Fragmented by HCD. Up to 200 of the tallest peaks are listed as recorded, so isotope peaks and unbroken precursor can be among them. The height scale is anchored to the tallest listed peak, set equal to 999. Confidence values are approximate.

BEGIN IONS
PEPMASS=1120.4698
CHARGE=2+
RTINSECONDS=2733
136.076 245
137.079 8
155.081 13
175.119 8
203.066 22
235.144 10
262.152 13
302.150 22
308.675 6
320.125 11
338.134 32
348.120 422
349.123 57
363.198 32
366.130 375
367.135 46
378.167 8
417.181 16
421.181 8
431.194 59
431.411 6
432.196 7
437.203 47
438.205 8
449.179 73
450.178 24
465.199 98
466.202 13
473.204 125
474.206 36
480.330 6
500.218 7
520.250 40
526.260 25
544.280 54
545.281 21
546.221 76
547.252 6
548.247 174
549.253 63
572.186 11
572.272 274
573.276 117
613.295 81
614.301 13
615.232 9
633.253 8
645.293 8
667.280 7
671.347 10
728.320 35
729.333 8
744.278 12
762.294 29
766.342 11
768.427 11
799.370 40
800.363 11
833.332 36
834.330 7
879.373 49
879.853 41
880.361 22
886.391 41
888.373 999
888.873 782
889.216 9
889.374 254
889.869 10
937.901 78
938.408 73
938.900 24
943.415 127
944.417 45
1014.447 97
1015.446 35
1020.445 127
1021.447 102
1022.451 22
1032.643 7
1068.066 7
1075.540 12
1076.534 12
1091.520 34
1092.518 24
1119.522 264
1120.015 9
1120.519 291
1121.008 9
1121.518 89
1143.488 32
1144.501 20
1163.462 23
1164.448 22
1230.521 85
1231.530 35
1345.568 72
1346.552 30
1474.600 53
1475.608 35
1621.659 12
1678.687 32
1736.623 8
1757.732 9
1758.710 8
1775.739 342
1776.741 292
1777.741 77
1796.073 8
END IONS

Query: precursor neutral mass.
2238.925 Da, obtained as 2 × (m/z − 1.00728).

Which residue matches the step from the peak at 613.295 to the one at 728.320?
The residue mass of aspartate (D) is 115.027, which matches the gap of 115.025.

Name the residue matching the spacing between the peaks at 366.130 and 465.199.
A difference of 99.069 is observed; it matches valine (V), residue mass 99.068.

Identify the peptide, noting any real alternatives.
  DSYVPGFEDSEAGSADSYTSR [99%]

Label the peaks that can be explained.
y1 (175.12), y2 (262.15), y3 (363.20), y4 (526.26), y5 (613.30), y6 (728.32), y7 (799.37), y8 (886.39), y9 (943.42), y10 (1014.45), y11 (1143.49), y12 (1230.52), y13 (1345.57), y14 (1474.60), y15 (1621.66), y16 (1678.69), y17 (1775.74), y17(2+) (888.37), y18(2+) (937.90), b2 (203.07), b3 (366.13), b4 (465.20), b7 (766.34), y17-18 (1757.73), y17-17 (1758.71), y17-18(2+) (879.37), y17-17(2+) (879.85), b3-18 (348.12), a3 (338.13), a4 (437.20), internal-PG (155.08), internal-PGF (302.15), internal-PGFE (431.19), internal-PGFED (546.22), internal-PGFEDS (633.25), imm. Y (136.08), imm. Y isotope (137.08), b3-18 isotope (349.12), b3 isotope (367.14), internal-PGFE isotope (432.20), a4 isotope (438.21), b4 isotope (466.20), y5 isotope (614.30), y17-17(2+) isotope (880.36), y17(2+) isotope (888.87), y17(2+) 2nd isotope (889.37), y17(2+) 3rd isotope (889.87), y18(2+) isotope (938.41), y9 isotope (944.42), y10 isotope (1015.45), y11 isotope (1144.50), y12 isotope (1231.53), y14 isotope (1475.61), y17 isotope (1776.74), y17 2nd isotope (1777.74)

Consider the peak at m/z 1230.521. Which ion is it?
m/z 1230.521 is assigned as y12, that is, the last 12 residues (SEAGSADSYTSR), charge 1+.

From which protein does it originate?
Voltage-dependent L-type calcium channel subunit beta-3 (CACNB3, P54284), residues 4 to 24.

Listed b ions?
b2, b3, b4 and b7.